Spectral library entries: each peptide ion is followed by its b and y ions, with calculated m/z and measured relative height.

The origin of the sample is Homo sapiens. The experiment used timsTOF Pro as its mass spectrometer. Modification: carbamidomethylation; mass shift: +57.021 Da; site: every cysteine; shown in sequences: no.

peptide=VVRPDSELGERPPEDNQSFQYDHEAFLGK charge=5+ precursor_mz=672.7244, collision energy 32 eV
BEGIN PEAKS
1354.6426 ... 7.88 y11
1207.5742 ... 18.15 y10
1141.0458 ... 33.57 b20++
1079.5156 ... 7.19 y9
1061.4792 ... 31.86 y18++
1012.9529 ... 30.47 y17++
1003.4823 ... 32.20 b18++
959.9663 ... 38.35 b17++
916.4523 ... 24.32 y8
899.9052 ... 17.13 y15++
896.4836 ... 27.73 b8
895.9370 ... 24.32 b16++
842.3917 ... 18.15 y14++
838.9156 ... 70.21 b15++
801.4254 ... 22.27 y7
785.3702 ... 31.86 y13++
783.3995 ... 100.00 b7
781.4021 ... 44.53 b14++
721.3409 ... 53.76 y12++
677.8250 ... 40.06 y11++
668.3544 ... 46.58 b12++
664.3665 ... 51.03 y6
654.3569 ... 24.66 b6
619.8280 ... 55.47 b11++
604.2908 ... 53.42 y10++
567.3250 ... 35.62 b5
540.2615 ... 32.89 y9++
535.3239 ... 61.96 y5
477.2562 ... 28.42 b9++
464.2867 ... 40.41 y4
448.7455 ... 44.53 b8++
401.2163 ... 48.97 y7++
392.2034 ... 39.72 b7++
355.2452 ... 27.05 b3
327.6821 ... 38.70 b6++
317.2183 ... 28.42 y3
204.1343 ... 29.44 y2
END PEAKS

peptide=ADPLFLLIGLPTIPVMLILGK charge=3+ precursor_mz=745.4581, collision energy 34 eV
BEGIN PEAKS
1181.7327 ... 30.20 y11
983.6322 ... 54.15 y9
940.5502 ... 25.00 b9
883.5287 ... 27.08 b8
870.5481 ... 42.19 y8
789.5068 ... 28.64 y15++
770.4447 ... 57.81 b7
674.4269 ... 48.95 y6
657.3607 ... 40.62 b6
591.3699 ... 100.00 y11++
544.2766 ... 34.89 b5
543.3865 ... 46.88 y5
435.7777 ... 53.12 y8++
317.2183 ... 39.06 y3
END PEAKS

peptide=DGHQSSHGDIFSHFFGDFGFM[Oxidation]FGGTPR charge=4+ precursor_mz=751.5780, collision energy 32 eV
BEGIN PEAKS
1287.5320 ... 3.70 b23++
1111.9694 ... 23.86 b20++
1038.4352 ... 88.09 b19++
1009.9244 ... 41.55 b18++
985.4560 ... 10.29 y9
985.4382 ... 13.17 y17++
936.3903 ... 38.28 b17++
928.4346 ... 13.17 y8
921.3445 ... 30.86 b9
850.3660 ... 37.45 b15++
806.3176 ... 35.40 b8
799.8585 ... 65.82 y14++
781.3661 ... 39.09 y7
776.8318 ... 88.87 b14++
726.3243 ... 49.39 y13++
652.7900 ... 10.70 y12++
634.7682 ... 58.01 b12++
634.3307 ... 100.00 y6
612.2372 ... 17.70 b6
566.7659 ... 38.67 y10++
525.2052 ... 23.86 b5
517.7180 ... 39.50 b10++
493.2317 ... 37.04 y9++
487.2623 ... 29.22 y5
464.7209 ... 26.76 y8++
438.1732 ... 16.87 b4
430.2408 ... 42.80 y4
403.6624 ... 60.89 b8++
391.1867 ... 78.17 y7++
317.6690 ... 44.04 y6++
310.1146 ... 27.15 b3
272.1717 ... 35.40 y2
END PEAKS

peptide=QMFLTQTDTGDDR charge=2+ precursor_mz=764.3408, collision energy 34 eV
BEGIN PEAKS
1353.5627 ... 52.20 b12
1268.5753 ... 40.43 y11
1238.5358 ... 51.46 b11
1121.5070 ... 21.33 y10
1008.4229 ... 41.92 y9
965.4397 ... 33.08 b8
907.3752 ... 88.23 y8
779.3166 ... 36.77 y7
749.3651 ... 100.00 b6
678.2689 ... 93.36 y6
621.3065 ... 40.43 b5
563.2420 ... 34.57 y5
520.2588 ... 51.46 b4
462.1943 ... 36.04 y4
407.1747 ... 47.80 b3
290.1459 ... 50.73 y2
END PEAKS

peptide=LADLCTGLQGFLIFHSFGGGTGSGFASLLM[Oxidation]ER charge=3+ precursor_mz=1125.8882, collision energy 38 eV
BEGIN PEAKS
1266.6206 ... 50.34 y24++
1202.5913 ... 44.07 y23++
1126.5562 ... 100.00 y10
1125.5542 ... 78.32 b22++
1097.0435 ... 58.06 b21++
1044.0044 ... 96.48 y20++
1018.0089 ... 47.56 b19++
835.4342 ... 20.28 y7
764.3971 ... 44.75 y6
671.3270 ... 83.94 y13++
573.2701 ... 58.74 b5
300.1554 ... 59.42 b3
END PEAKS

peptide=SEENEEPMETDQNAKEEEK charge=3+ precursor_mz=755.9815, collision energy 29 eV
BEGIN PEAKS
1320.5914 ... 16.75 y11
1191.5488 ... 54.05 y10
1089.9526 ... 36.84 y18++
1025.4313 ... 34.94 y17++
975.4742 ... 48.80 y8
960.9100 ... 32.54 y16++
903.8885 ... 52.15 y15++
847.4156 ... 43.07 y7
839.3672 ... 45.46 y14++
774.8459 ... 100.00 y13++
718.2526 ... 35.40 b6
662.3356 ... 22.49 y5
596.2780 ... 48.32 y10++
589.2100 ... 19.62 b5
545.7542 ... 47.36 y9++
460.1674 ... 41.14 b4
405.1980 ... 16.27 y3
346.1245 ... 69.87 b3
217.0819 ... 58.84 b2
END PEAKS

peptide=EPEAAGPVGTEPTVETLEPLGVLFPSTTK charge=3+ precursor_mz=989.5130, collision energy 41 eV
BEGIN PEAKS
1335.6427 ... 15.38 b14
1288.7147 ... 53.83 y12
1236.5742 ... 19.22 b13
1159.6721 ... 96.92 y11
1108.5885 ... 7.69 y21++
1038.4739 ... 23.07 b11
949.5353 ... 59.98 y9
909.4312 ... 43.85 b10
892.5139 ... 30.76 y8
816.4482 ... 29.99 y15++
793.4454 ... 85.37 y7
751.3621 ... 55.37 b8
680.3614 ... 73.82 y6
652.2937 ... 51.54 b7
644.8610 ... 76.14 y12++
580.3397 ... 100.00 y11++
533.2930 ... 58.44 y5
498.2195 ... 94.60 b5
427.1823 ... 72.32 b4
END PEAKS

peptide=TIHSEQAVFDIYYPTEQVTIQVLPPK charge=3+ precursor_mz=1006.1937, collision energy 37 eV
BEGIN PEAKS
1404.6794 ... 22.71 b12
1282.1394 ... 39.62 b22++
1251.7307 ... 12.08 y11
1241.6161 ... 27.05 b11
1128.5320 ... 44.92 b10
1061.5100 ... 32.37 b18++
1013.5051 ... 27.54 b9
994.6295 ... 17.40 y9
895.5612 ... 17.87 y8
866.4366 ... 19.81 b8
806.9509 ... 71.00 y14++
794.5134 ... 41.06 y7
784.3750 ... 59.91 b13++
767.3682 ... 31.40 b7
725.4192 ... 100.00 y13++
702.8433 ... 41.06 b12++
696.3311 ... 21.74 b6
681.4294 ... 13.05 y6
621.3117 ... 46.39 b11++
564.7697 ... 43.97 b10++
454.3024 ... 65.23 y4
433.7220 ... 35.74 b8++
341.2183 ... 21.25 y3
244.1656 ... 35.74 y2
END PEAKS

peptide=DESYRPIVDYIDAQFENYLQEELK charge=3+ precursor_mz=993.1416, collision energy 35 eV
BEGIN PEAKS
1166.5420 ... 43.36 b19++
1075.5055 ... 30.05 b9
1036.5310 ... 85.55 y8
971.4469 ... 63.57 b16++
833.3914 ... 100.00 b14++
769.3621 ... 62.99 b13++
759.4247 ... 37.57 y6
733.8436 ... 81.49 b12++
720.8539 ... 67.04 y11++
651.2733 ... 58.40 b5
646.3406 ... 67.63 y5
518.2820 ... 47.97 y4
END PEAKS

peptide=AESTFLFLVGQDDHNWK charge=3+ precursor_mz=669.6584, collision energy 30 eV
BEGIN PEAKS
1211.5803 ... 26.10 y10
1098.4963 ... 49.68 y9
999.4279 ... 47.22 y8
968.4654 ... 54.05 y16++
942.4064 ... 47.22 y7
909.4716 ... 57.13 b8
903.9441 ... 100.00 y15++
860.4281 ... 88.18 y14++
814.3478 ... 32.30 y6
809.9042 ... 67.09 y13++
796.3876 ... 33.54 b7
736.3701 ... 71.44 y12++
699.3209 ... 28.56 y5
679.8280 ... 85.11 y11++
606.2938 ... 82.62 y10++
584.2939 ... 34.16 y4
549.7518 ... 56.54 y9++
536.2351 ... 75.78 b5
500.2176 ... 68.31 y8++
447.2350 ... 40.38 y3
389.1667 ... 78.91 b4
288.1190 ... 79.49 b3
END PEAKS

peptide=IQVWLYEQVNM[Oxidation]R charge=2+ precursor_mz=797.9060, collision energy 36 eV
BEGIN PEAKS
1353.6620 ... 18.27 y10
1254.5936 ... 23.85 y9
1159.6146 ... 27.42 b9
1068.5143 ... 46.70 y8
955.4302 ... 65.97 y7
932.4876 ... 17.76 b7
803.4451 ... 22.34 b6
792.3669 ... 29.44 y6
663.3243 ... 57.37 y5
640.3817 ... 76.66 b5
535.2657 ... 40.60 y4
527.2977 ... 13.20 b4
436.1973 ... 55.32 y3
341.2183 ... 100.00 b3
242.1499 ... 71.58 b2
END PEAKS

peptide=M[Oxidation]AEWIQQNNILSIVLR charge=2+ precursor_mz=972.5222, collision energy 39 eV
BEGIN PEAKS
1297.7587 ... 46.78 y11
1244.5729 ... 24.56 b10
1169.7001 ... 12.28 y10
1041.6415 ... 25.15 y9
1017.4459 ... 32.74 b8
903.4029 ... 38.60 b7
813.5557 ... 14.62 y7
775.3444 ... 38.60 b6
700.4716 ... 37.43 y6
647.2858 ... 61.43 b5
587.3875 ... 38.60 y5
534.2017 ... 100.00 b4
387.2714 ... 6.43 y3
348.1224 ... 85.99 b3
288.2030 ... 39.77 y2
END PEAKS

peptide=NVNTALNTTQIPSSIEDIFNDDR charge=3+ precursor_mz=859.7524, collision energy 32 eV
BEGIN PEAKS
1407.6387 ... 27.64 y12
1223.5538 ... 26.46 y10
1182.5693 ... 20.00 y21++
1170.6113 ... 33.52 b11
1136.5219 ... 59.42 y9
1125.5479 ... 42.94 y20++
1057.5272 ... 20.00 b10
1039.5055 ... 52.93 y18++
1023.4378 ... 45.29 y8
894.3952 ... 37.65 y7
875.4182 ... 52.93 y15++
828.4210 ... 49.41 b8
760.8650 ... 41.77 y13++
704.3230 ... 100.00 y12++
666.2842 ... 30.59 y5
613.3304 ... 18.24 b6
519.2158 ... 56.49 y4
500.2463 ... 13.53 b5
429.2092 ... 61.18 b4
END PEAKS

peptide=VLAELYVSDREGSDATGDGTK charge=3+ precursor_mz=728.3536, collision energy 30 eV
BEGIN PEAKS
1146.6154 ... 67.63 b10
1042.4926 ... 69.73 y20++
985.9505 ... 89.45 y19++
950.4319 ... 84.52 y18++
908.3956 ... 40.84 y10
885.9106 ... 43.65 y17++
851.3741 ... 54.93 y9
829.3687 ... 80.27 y16++
788.4553 ... 81.01 b7
747.8370 ... 71.83 y15++
689.3868 ... 52.83 b6
654.7867 ... 100.00 y13++
649.3151 ... 40.14 y7
578.2780 ... 54.93 y6
526.3235 ... 41.55 b5
477.2303 ... 38.04 y5
420.2089 ... 79.59 y4
413.2395 ... 95.07 b4
284.1969 ... 64.06 b3
END PEAKS